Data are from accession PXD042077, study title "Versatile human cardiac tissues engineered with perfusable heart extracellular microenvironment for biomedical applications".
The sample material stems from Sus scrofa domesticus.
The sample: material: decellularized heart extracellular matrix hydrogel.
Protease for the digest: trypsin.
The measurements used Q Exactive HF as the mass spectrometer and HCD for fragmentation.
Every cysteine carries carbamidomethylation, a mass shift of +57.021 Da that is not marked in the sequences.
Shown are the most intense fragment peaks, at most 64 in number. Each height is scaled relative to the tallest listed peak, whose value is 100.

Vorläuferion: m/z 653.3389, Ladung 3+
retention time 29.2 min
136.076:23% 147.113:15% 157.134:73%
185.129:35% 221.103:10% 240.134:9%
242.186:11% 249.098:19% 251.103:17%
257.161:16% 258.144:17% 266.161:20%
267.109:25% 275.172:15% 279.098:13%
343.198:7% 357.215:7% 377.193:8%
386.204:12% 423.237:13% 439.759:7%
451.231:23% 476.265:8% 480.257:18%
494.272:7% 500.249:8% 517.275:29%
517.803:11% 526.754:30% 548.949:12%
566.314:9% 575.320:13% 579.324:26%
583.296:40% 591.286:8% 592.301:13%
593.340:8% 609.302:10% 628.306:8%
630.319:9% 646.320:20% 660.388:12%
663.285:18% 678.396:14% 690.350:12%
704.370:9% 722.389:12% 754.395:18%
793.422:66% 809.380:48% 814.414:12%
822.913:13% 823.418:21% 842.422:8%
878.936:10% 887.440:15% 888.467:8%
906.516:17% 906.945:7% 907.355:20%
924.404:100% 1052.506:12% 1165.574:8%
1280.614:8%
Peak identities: 147.113 is y1; 275.172 is y2; 517.275 is y4; 646.320 is y5; 809.380 is y6; 924.404 is y7; 1052.506 is y8; 526.754 is y8++; 1165.574 is y9; 583.296 is y9++; 1280.614 is y10; 690.350 is y11++; 754.395 is y12++; 822.913 is y13++; 548.949 is y13+++; 887.440 is y14++; 185.129 is b2; 451.231 is b4; 579.324 is b5; 678.396 is b6; 793.422 is b7; 906.516 is b8; 517.803 is b9++; 575.320 is b10++; 842.422 is b14++; 257.161 is y2-H2O; 258.144 is y2-NH3; 386.204 is y3-NH3; 500.249 is y4-NH3; 628.306 is y5-H2O; 814.414 is y13-NH3++; 878.936 is y14-NH3++; 660.388 is b6-H2O; 566.314 is b10-H2O++; 157.134 is a2; 423.237 is a4; 242.186 is internal LK; 249.098 is internal EH-H2O; 251.103 is internal DY-CO; 266.161 is internal HK; 267.109 is internal EH; 279.098 is internal DY; 343.198 is internal KVD; 357.215 is internal DLK; 480.257 is internal HKVD; 494.272 is internal EHKV; 136.076 is imm. Y; 823.418 is y13++ M+1
Shortlist:
- ALEHKVDLKDYENQQK | very high
Modifications: none; Molecular formula: C85H136N24O29; Calculated monoisotopic mass: 1956.9905 Da; Precursor mass error: +2.2 ppm; Explained intensity: 86%; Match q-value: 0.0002; Neutral mass: 1956.995 Da; Order not shown by the fragments: A1-L2, N13-Q14